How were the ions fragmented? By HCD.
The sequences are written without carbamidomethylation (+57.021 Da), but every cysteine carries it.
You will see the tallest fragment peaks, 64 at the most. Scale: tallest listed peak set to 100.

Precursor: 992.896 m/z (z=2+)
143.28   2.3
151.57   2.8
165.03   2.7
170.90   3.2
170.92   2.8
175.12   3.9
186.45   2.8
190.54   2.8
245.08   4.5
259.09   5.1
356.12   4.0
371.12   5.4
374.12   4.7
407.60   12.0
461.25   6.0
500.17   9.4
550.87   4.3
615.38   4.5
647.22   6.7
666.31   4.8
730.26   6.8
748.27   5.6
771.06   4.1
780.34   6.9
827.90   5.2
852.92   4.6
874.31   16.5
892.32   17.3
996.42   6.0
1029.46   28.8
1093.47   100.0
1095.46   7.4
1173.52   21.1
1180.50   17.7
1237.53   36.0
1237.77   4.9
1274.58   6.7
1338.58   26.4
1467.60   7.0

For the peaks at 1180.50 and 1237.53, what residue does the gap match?
Gap: 57.03 | Match: glycine (G) | Residue mass: 57.02

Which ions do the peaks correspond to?
175.12 -> y1 | 245.08 -> internal-DE | 259.09 -> internal-EE | 371.12 -> b4-H2O | 374.12 -> internal-DEE | 461.25 -> y4 | 500.17 -> b5-H2O | 647.22 -> b6 | 730.26 -> b7-H2O | 748.27 -> b7 | 780.34 -> y7 | 874.31 -> b9-H2O | 892.32 -> b9 | 996.42 -> y9 | 1029.46 -> y10-CH4SO | 1093.47 -> y10 | 1173.52 -> y12-CH4SO | 1180.50 -> y11 | 1237.53 -> y12 | 1274.58 -> y13-CH4SO | 1338.58 -> y13 | 1467.60 -> y14

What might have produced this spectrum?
{"GSDEEETGSPSEDGM(ox)QSAR": "high"}

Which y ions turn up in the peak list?
y1, y4, y7, y9, y10, y11, y12, y13 and y14.